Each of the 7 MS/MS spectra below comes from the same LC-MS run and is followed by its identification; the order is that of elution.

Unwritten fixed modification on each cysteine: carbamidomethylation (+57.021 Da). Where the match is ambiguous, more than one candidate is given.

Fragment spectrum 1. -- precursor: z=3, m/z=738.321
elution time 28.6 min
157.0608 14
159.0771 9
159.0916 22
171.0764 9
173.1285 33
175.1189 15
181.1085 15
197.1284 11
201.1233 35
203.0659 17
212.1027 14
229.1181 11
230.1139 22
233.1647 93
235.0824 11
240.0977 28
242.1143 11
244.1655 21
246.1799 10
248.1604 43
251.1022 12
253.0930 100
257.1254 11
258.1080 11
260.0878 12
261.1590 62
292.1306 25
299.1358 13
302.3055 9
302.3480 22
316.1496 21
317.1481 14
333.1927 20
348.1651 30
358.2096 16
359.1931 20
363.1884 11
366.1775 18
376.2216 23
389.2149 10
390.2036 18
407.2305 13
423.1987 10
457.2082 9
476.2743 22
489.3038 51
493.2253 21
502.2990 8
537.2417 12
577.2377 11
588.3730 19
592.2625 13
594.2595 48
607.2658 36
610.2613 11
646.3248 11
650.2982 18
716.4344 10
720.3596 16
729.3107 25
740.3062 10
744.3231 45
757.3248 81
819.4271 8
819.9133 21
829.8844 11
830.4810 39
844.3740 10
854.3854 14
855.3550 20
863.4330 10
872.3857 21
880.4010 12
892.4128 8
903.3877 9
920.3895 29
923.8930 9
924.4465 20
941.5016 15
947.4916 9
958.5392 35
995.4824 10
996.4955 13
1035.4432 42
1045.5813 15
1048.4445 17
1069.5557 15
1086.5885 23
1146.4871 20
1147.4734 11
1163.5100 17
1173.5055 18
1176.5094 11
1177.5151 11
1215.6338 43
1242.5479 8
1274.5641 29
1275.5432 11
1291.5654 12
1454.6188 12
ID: HDLGNGYYQQYQHNCWK picked at isotope +2, 99%
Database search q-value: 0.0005 | From protein: Chaperone protein dnaJ (QR46_4514, A0A132NN54) | Neutral mass: 2211.941 Da (M+2 peak)
Assigned peaks: 159.0916: imm W, 212.1027: b(4)^2, 235.0824: b(2)-H2O, 253.0930: b(2), 333.1927: y(2), 348.1651: b(3)-H2O, 366.1775: b(3), 423.1987: b(4), 493.2253: y(3), 537.2417: b(5), 577.2377: b(6)-NH3, 594.2595: b(6), 607.2658: y(4), 740.3062: b(7)-NH3, 744.3231: y(5), 757.3248: b(7), 855.3550: y(6)-NH3, 872.3857: y(6), 920.3895: b(8), 1035.4432: y(7), 1048.4445: b(9), 1146.4871: y(8)-NH3, 1163.5100: y(8), 1176.5094: b(10), 1177.5151: b(10) 13C, 1291.5654: y(9), 1454.6188: y(10)

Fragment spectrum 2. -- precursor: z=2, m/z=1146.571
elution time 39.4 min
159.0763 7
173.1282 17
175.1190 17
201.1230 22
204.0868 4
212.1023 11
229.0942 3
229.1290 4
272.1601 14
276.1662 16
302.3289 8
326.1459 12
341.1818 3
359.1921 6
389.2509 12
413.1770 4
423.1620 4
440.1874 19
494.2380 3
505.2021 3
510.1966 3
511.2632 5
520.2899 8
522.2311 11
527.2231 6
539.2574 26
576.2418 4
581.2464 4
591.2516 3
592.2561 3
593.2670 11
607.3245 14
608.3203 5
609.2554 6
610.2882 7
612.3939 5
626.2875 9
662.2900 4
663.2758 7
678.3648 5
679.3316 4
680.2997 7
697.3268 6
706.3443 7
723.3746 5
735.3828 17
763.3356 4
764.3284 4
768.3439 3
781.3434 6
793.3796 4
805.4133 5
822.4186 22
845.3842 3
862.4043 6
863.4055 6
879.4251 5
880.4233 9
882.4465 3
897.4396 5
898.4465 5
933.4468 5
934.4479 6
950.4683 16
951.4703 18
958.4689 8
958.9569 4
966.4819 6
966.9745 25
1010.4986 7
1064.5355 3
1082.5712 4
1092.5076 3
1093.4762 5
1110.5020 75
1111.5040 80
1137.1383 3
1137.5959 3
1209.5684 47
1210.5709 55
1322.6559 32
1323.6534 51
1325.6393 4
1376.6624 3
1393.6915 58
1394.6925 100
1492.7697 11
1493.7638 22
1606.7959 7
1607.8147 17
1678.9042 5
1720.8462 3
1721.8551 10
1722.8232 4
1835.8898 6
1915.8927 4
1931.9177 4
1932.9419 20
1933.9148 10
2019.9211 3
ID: SIASPNNNVALVCQSGASMITR picked at isotope +2, 98%
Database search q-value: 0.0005 | Neutral mass: 2291.127 Da (M+2 peak)
Assigned peaks: 159.0763: AS internal, 173.1282: a(2), 175.1190: y(1), 201.1230: b(2), 212.1023: PN internal, 229.0942: NN internal, 272.1601: b(3), 276.1662: y(2), 326.1459: PNN internal, 341.1818: b(4)-H2O, 359.1921: b(4), 389.2509: y(3), 413.1770: SPNN internal, 440.1874: PNNN internal, 520.2899: y(4), 539.2574: PNNNV internal, 607.3245: y(5), 678.3648: y(6), 735.3828: y(7), 781.3434: b(8)-NH3, 822.4186: y(8), 879.4251: b(9)-H2O, 880.4233: b(9)-NH3, 897.4396: b(9), 898.4465: b(9) 13C, 933.4468: y(9)-NH3, 934.4479: y(9)-NH3 13C, 950.4683: y(9), 951.4703: y(9) 13C, 966.4819: y(18)^2, 1064.5355: b(11)-NH3, 1093.4762: y(10)-NH3, 1110.5020: y(10), 1111.5040: y(10) 13C, 1209.5684: y(11), 1210.5709: y(11) 13C, 1322.6559: y(12), 1323.6534: y(12) 13C, 1376.6624: y(13)-NH3, 1393.6915: y(13), 1394.6925: y(13) 13C, 1492.7697: y(14), 1493.7638: y(14) 13C, 1606.7959: y(15), 1720.8462: y(16), 1721.8551: y(16) 13C

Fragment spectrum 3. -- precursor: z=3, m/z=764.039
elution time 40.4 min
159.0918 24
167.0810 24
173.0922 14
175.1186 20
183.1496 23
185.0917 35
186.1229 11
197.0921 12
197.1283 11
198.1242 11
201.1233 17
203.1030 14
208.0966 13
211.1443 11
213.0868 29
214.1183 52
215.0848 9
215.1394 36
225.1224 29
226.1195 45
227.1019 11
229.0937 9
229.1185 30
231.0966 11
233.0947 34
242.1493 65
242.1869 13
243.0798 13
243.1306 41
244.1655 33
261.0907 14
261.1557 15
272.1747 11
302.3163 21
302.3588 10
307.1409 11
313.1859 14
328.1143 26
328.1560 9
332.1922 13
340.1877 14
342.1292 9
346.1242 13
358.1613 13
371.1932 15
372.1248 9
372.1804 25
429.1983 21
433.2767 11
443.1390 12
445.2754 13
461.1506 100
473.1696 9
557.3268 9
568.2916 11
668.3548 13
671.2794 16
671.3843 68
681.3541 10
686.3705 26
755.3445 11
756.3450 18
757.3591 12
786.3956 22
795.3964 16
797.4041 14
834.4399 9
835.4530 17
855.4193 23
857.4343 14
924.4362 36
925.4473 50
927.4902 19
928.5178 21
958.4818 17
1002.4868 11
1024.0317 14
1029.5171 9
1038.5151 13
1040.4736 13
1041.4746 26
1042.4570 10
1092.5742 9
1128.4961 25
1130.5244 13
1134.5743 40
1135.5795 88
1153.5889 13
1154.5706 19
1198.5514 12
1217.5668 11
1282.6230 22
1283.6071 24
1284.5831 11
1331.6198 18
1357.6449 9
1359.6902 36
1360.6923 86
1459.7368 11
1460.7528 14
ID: EMETEGLRAELATADPELANK picked at isotope +2, 90%
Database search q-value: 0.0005 | Neutral mass: 2289.095 Da (M+2 peak)
Assigned peaks: 233.0947: a(2), 243.0798: b(2)-H2O, 261.0907: b(2), 261.1557: y(2), 332.1922: y(3), 372.1248: b(3)-H2O, 445.2754: y(4), 473.1696: b(4)-H2O, 786.3956: y(7), 857.4343: y(8), 958.4818: y(9), 1029.5171: y(10), 1128.4961: b(10)-H2O

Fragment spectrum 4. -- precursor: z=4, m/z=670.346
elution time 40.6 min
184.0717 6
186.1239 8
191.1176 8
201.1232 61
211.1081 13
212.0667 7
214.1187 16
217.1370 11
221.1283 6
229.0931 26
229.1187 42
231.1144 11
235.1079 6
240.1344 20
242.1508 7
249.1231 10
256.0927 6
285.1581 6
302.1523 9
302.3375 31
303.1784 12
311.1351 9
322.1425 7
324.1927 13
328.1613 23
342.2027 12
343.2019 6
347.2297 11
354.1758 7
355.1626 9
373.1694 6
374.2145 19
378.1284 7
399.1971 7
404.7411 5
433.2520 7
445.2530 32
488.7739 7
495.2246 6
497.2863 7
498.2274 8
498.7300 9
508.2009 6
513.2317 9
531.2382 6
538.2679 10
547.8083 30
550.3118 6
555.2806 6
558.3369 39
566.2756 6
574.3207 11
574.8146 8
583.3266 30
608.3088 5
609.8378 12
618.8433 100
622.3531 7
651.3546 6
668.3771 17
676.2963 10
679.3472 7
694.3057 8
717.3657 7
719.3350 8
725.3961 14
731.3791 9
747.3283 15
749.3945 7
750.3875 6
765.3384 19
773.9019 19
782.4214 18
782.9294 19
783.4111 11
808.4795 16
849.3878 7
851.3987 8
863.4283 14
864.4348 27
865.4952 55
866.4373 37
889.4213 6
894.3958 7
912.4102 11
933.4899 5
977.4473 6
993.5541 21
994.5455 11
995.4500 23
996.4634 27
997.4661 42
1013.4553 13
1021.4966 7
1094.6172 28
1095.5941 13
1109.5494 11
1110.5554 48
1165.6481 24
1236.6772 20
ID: EKDSAYAFTVNNVAATQGHLLAAGAR picked at isotope +3, 99%
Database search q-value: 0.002 | Neutral mass: 2677.355 Da (M+3 peak)
Assigned peaks: 186.1239: VN-CO internal, 201.1232: TV internal, 214.1187: VN internal, 221.1283: FT-CO internal, 229.0931: NN internal, 231.1144: FT-H2O internal, 235.1079: AY internal, 240.1344: b(2)-H2O, 242.1508: VAA internal, 249.1231: FT internal, 285.1581: NVA internal, 303.1784: y(3), 322.1425: SAY internal, 328.1613: VNN internal, 355.1626: b(3)-H2O, 373.1694: b(3), 374.2145: y(4), 399.1971: NNVA internal, 404.7411: y(8)^2, 433.2520: y(9)^2, 445.2530: y(5), 488.7739: y(10)-NH3^2, 497.2863: y(10)^2, 498.2274: b(9)-H2O^2, 498.7300: b(9)-H2O^2 13C, 513.2317: b(5)-H2O, 531.2382: b(5), 547.8083: y(11)^2, 558.3369: y(6), 574.3207: y(12)-H2O^2, 574.8146: y(12)-NH3^2, 583.3266: y(12)^2, 609.8378: y(13)-H2O^2, 618.8433: y(13)^2, 668.3771: y(14)^2, 676.2963: b(6)-H2O, 694.3057: b(6), 725.3961: y(15)^2, 747.3283: b(7)-H2O, 765.3384: b(7), 773.9019: y(16)-NH3^2, 782.4214: y(16)^2, 782.9294: y(16)^2 13C, 808.4795: y(8), 865.4952: y(9), 894.3958: b(8)-H2O, 912.4102: b(8), 993.5541: y(10), 995.4500: b(9)-H2O, 1013.4553: b(9), 1094.6172: y(11), 1165.6481: y(12), 1236.6772: y(13)

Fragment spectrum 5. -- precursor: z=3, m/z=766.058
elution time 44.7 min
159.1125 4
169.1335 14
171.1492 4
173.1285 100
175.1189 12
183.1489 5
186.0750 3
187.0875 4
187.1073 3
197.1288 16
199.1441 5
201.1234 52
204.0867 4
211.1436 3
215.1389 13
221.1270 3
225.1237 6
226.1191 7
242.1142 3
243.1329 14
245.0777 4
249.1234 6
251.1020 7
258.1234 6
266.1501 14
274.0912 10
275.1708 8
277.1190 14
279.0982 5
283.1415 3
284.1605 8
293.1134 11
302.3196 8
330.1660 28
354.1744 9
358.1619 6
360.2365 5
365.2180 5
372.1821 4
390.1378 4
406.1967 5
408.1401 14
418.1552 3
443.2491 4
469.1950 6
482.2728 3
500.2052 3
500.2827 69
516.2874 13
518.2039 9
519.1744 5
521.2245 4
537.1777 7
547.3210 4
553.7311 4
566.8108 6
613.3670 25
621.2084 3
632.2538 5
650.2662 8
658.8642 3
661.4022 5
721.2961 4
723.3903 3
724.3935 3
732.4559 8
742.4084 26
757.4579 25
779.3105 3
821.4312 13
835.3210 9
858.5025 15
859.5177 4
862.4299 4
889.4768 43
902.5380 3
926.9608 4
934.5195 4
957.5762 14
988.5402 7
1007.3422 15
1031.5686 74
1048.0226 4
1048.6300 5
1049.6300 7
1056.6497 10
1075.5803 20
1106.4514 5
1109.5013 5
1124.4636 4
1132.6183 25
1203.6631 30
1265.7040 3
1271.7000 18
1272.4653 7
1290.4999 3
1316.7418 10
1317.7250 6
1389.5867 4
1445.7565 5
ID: SLELEDYEIATPLCTTVGKR picked at isotope +1, 99%
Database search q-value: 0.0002 | Neutral mass: 2295.152 Da (M+1 peak)
Assigned peaks: 173.1285: a(2), 175.1189: y(1), 201.1234: b(2), 330.1660: b(3), 358.1619: LED internal, 360.2365: y(3), 406.1967: YEI internal, 408.1401: EDY internal, 443.2491: b(4), 516.2874: y(9)^2, 521.2245: LEDY internal, 566.8108: y(10)^2, 658.8642: y(12)^2, 661.4022: y(6), 723.3903: y(13)^2, 821.4312: y(7), 862.4299: y(15)^2, 926.9608: y(16)^2, 934.5195: y(8), 1031.5686: y(9), 1048.0226: y(18)^2, 1132.6183: y(10), 1203.6631: y(11), 1316.7418: y(12), 1445.7565: y(13)

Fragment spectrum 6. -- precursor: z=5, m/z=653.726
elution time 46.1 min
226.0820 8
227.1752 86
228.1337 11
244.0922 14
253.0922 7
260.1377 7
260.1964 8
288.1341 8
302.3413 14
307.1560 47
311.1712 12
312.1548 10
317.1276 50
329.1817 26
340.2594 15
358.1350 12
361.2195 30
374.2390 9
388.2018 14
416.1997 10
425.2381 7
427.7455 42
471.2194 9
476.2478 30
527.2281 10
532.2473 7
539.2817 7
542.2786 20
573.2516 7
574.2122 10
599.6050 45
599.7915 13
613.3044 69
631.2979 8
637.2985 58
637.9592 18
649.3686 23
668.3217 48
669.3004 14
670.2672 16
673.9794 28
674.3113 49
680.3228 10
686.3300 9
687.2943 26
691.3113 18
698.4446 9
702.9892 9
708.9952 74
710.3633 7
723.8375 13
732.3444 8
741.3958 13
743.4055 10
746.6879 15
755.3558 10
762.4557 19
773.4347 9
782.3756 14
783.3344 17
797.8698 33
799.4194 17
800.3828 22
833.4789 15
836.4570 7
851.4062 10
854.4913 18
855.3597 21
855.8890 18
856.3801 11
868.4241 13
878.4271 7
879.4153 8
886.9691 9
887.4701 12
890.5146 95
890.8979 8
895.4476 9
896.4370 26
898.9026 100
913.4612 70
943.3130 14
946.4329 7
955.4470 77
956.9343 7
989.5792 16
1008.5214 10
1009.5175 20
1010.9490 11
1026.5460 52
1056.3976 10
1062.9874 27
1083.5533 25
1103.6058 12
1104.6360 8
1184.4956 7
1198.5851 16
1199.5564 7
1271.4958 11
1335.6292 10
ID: ILISENENLISQLSDMQHDGGDLKHDVSR picked at isotope +1, 99%
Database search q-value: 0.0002 | Neutral mass: 3263.594 Da (M+1 peak)
Assigned peaks: 226.0820: EN-H2O internal, 227.1752: b(2), 228.1337: NL internal, 244.0922: EN internal, 253.0922: HD internal, 307.1560: y(5)^2, 311.1712: ISQ-H2O internal, 329.1817: ISQ internal, 340.2594: b(3), 358.1350: NEN internal, 361.2195: y(3), 427.7455: y(7)^2, 471.2194: NENL internal, 476.2478: y(4), 532.2473: y(14)^3, 542.2786: y(10)^2, 599.6050: y(16)^3, 599.7915: y(11)^2, 613.3044: y(5), 637.2985: y(17)^3, 668.3217: y(12)^2, 708.9952: y(19)^3, 723.8375: y(13)-NH3^2, 732.3444: y(13)^2, 741.3958: y(6), 746.6879: y(20)^3, 797.8698: y(14)^2, 799.4194: b(7), 854.4913: y(7), 895.4476: b(8)-H2O, 896.4370: b(8)-NH3, 898.9026: y(16)^2, 913.4612: b(8), 946.4329: y(25)^3, 955.4470: y(17)^2, 1008.5214: b(9)-H2O, 1009.5175: b(9)-NH3, 1010.9490: y(18)-NH3^2, 1026.5460: b(9), 1062.9874: y(19)^2, 1083.5533: y(10), 1198.5851: y(11), 1335.6292: y(12)

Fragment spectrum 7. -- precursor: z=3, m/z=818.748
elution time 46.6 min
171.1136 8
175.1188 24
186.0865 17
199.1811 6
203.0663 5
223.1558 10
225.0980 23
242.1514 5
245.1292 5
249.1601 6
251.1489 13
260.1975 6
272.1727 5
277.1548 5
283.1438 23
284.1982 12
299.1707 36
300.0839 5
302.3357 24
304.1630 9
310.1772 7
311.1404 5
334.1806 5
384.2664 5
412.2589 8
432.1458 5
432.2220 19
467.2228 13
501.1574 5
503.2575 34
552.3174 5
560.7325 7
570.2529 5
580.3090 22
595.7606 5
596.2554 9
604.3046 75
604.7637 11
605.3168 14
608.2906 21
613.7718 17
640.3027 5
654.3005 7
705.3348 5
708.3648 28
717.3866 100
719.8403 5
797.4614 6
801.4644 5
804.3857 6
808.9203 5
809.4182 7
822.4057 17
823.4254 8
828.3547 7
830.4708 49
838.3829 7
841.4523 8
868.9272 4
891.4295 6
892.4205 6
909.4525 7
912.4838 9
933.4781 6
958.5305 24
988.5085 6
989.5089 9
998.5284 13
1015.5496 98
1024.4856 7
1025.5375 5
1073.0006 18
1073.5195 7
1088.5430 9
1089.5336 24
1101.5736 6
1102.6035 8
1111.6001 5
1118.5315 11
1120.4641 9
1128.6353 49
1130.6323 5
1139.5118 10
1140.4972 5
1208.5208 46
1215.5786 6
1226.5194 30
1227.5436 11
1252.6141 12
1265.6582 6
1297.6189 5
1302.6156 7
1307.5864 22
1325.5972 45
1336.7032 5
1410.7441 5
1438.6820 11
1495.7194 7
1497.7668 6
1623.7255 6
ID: HITDLQNSDDSVLGQLITAQER picked at isotope +1, 99%
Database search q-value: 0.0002 | From protein: Uncharacterized protein (QR46_3390, A0A132NRI1) | Neutral mass: 2453.222 Da (M+1 peak)
Assigned peaks: 171.1136: LG internal, 175.1188: y(1), 186.0865: GQ internal, 203.0663: SD internal, 223.1558: a(2), 242.1514: LQ internal, 251.1489: b(2), 299.1707: LGQ internal, 304.1630: y(2), 412.2589: LGQL internal, 432.2220: y(3), 467.2228: b(4), 503.2575: y(4), 552.3174: a(5), 570.2529: b(10)^2, 580.3090: b(5), 604.3046: y(5), 604.7637: b(11)-H2O^2, 613.7718: b(11)^2, 654.3005: b(12)-H2O^2, 708.3648: b(6), 717.3866: y(6), 719.8403: b(13)^2, 804.3857: b(7)-H2O, 822.4057: b(7), 830.4708: y(7), 868.9272: b(16)^2, 891.4295: b(8)-H2O, 892.4205: b(8)-NH3, 909.4525: b(8), 958.5305: y(8), 998.5284: y(9)-NH3, 1015.5496: y(9), 1024.4856: b(9), 1111.6001: y(10)-NH3, 1128.6353: y(10), 1139.5118: b(10), 1208.5208: b(11)-H2O, 1226.5194: b(11), 1307.5864: b(12)-H2O, 1325.5972: b(12), 1438.6820: b(13), 1495.7194: b(14)

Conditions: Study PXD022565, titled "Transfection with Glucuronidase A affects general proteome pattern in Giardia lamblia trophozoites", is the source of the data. Organism of origin: Giardia duodenalis assemblage B. The study tests how stable transfection with a plasmid expressing a foreign gene (E. coli glucuronidase A, GusA, with a puromycin resistance marker) changes the whole proteome of Giardia lamblia WBC6 trophozoites. Untransfected and GusA-transfected trophozoites were compared by label-free shotgun proteomics with three biological replicates each and three repeat injections. Trophozoite pellets lysed in 8 M urea, reduced, alkylated, acetone precipitated, trypsin digested; 500 ng injected in triplicate on EASY-nLC 1000 C18 60 min gradient, Q Exactive HF, top-15 data-dependent acquisition. Experimental condition: strain: WBC6; material: trophozoites; genotype: wild type (untransfected); medium: modified TYI-S-33. Digestion of the proteins employed trypsin. Spectra were acquired by HCD fragmentation; the instrument was Q Exactive HF.